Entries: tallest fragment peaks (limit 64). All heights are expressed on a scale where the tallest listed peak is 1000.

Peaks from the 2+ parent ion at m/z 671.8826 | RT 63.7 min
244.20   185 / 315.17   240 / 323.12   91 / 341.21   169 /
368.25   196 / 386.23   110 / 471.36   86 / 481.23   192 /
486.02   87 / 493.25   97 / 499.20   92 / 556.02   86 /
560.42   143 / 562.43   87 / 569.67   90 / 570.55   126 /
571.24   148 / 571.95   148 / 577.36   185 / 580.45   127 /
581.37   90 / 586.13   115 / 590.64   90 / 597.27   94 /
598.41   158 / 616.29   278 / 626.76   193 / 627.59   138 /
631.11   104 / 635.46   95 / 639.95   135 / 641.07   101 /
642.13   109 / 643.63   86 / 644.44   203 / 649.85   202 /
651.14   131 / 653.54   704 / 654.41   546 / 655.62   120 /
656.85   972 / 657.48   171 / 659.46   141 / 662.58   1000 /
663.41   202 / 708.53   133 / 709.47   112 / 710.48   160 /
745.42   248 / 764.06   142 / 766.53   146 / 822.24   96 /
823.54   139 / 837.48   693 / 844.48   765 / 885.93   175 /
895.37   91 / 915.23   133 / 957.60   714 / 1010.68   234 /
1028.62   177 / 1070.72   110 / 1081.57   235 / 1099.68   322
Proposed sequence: GNTIIVESTIAPK
Confidence in the match: 99%
Mods: none; Chemical formula: C59H103N15O20; Theoretical neutral mass: 1341.7504 Da; Mass error: +0.2 ppm; Explained intensity: 39%; Organism: Staphylococcus aureus; Observed mass: 1341.751 Da; Stretches of unproven order: N2-T3, S8-I10, P12-K13
Annotated peaks: 244.20 [y(2)], 315.17 [y(3)], 368.25 [b(4)-H2O], 386.23 [b(4)], 471.36 [a(5)], 481.23 [b(5)-H2O], 499.20 [b(5)], 580.45 [b(6)-H2O], 598.41 [b(6)], 616.29 [y(6)], 643.63 [y(12)++], 662.58 [parent-H2O++], 745.42 [y(7)], 844.48 [y(8)], 957.60 [y(9)], 1028.62 [b(10)], 1070.72 [y(10)], 1081.57 [b(11)-H2O], 1099.68 [b(11)]

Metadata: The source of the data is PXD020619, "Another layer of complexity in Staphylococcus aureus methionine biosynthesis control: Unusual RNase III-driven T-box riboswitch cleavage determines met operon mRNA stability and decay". Organism: Staphylococcus aureus subsp. aureus str. Newman. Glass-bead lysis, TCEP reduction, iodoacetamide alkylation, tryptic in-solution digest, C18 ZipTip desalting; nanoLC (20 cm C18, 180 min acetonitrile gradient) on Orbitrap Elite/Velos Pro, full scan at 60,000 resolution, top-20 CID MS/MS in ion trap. Cleavage enzyme: trypsin. Fragmented using CID. Fragment m/z values are accurate only to about 0.5.